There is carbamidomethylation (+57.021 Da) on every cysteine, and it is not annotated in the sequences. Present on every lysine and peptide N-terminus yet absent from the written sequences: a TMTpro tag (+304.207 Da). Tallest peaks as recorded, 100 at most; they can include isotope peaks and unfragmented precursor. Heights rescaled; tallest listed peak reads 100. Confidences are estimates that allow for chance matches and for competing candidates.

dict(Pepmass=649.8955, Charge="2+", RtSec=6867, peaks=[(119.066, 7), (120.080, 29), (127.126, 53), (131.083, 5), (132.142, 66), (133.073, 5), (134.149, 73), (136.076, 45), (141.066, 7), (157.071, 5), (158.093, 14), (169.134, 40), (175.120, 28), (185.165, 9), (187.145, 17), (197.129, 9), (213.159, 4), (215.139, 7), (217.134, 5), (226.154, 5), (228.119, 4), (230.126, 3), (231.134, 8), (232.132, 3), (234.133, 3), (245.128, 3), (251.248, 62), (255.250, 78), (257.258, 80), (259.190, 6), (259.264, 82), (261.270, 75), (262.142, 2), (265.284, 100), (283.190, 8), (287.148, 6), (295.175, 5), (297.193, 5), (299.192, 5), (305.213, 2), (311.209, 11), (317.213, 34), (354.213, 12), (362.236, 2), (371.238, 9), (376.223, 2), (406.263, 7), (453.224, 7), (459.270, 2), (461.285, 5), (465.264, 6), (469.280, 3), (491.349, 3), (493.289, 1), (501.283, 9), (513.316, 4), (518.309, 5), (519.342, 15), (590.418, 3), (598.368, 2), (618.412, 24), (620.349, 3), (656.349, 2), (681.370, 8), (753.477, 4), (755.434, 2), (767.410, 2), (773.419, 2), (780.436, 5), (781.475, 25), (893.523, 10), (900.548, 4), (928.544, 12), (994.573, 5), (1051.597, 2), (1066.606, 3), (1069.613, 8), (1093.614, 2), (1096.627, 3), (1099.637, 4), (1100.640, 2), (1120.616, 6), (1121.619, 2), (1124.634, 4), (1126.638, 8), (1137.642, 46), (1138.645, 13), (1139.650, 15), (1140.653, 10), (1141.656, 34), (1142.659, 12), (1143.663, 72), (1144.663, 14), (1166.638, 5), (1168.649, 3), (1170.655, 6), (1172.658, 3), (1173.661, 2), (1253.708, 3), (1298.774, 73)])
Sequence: TIVYFPVR
Confidence: almost certain
Elemental formula: C57[13C]7H100N12[15N]2O14 | Mass error: +3.5 ppm | Share of listed intensity explained: 34% | Bond coverage: 6 of 7 | Measured neutral mass: 1297.776 Da | Specificity: one end was not made by the enzyme | Residues the ladder does not order: P6-V7
Peak assignments:
120.080 → imm F
127.126 → reporter
132.142 → reporter
134.149 → reporter
136.076 → imm Y
158.093 → y1-NH3
175.120 → y1
305.213 → intact tag
354.213 → y3-NH3
371.238 → y3
406.263 → b1
491.349 → a2
501.283 → y4-NH3
518.309 → y4
519.342 → b2
590.418 → a3
618.412 → b3
681.370 → y5
753.477 → a4
780.436 → y6
781.475 → b4
893.523 → y7
900.548 → a5
928.544 → b5
1298.774 → precursor

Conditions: The biological source of the sample is Cricetulus griseus. Sample details: run type: fraction series; strain: CHO-K1 GS; material: cells; extract: tryptic peptides, high pH reversed-phase fraction; fraction: fraction 4. Digestion: trypsin. The measurements were made on timsTOF Pro.